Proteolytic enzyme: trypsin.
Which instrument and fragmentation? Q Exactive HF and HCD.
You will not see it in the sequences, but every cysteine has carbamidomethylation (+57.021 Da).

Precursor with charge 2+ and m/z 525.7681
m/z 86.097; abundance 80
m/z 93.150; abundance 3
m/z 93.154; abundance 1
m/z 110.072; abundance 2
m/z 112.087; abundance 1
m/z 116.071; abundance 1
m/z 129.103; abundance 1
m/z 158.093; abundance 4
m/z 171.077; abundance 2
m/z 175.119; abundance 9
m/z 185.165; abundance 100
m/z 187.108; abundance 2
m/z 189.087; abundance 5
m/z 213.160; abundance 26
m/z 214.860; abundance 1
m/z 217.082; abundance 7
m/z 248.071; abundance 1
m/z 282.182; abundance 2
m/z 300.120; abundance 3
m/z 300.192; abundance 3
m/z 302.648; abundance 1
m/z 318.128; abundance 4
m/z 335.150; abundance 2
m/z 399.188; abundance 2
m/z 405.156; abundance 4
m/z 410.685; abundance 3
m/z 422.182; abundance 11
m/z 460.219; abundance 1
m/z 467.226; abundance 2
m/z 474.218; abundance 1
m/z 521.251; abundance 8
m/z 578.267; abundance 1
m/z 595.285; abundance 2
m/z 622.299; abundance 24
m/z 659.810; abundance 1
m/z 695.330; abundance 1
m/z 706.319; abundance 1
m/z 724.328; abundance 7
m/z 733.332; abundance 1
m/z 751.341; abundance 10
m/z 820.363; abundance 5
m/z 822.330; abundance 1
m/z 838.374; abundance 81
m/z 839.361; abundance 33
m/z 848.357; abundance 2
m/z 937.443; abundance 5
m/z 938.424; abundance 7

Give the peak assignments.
[(86.097, "Imm-L/I"), (112.087, "Imm-R-NH3"), (158.093, "y1-NH3"), (175.119, "y1"), (185.165, "a2"), (187.108, "internal-VS"), (189.087, "internal-SE-CO"), (213.160, "b2"), (217.082, "internal-SE"), (248.071, "internal-SC"), (282.182, "b3-H2O"), (300.120, "internal-SET-H2O"), (300.192, "b3"), (302.648, "y5-H2O^2"), (318.128, "internal-SET"), (335.150, "y2"), (405.156, "y3-NH3"), (410.685, "y7-H2O^2"), (422.182, "y3"), (460.219, "y8-H2O^2"), (521.251, "y4"), (622.299, "y5"), (733.332, "y6-H2O"), (751.341, "y6"), (820.363, "y7-H2O"), (838.374, "y7"), (937.443, "y8")]

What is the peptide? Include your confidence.
LVSETVSCR
Reliability: 0.99

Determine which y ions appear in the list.
y1, y2, y3, y4, y5, y6, y7 and y8.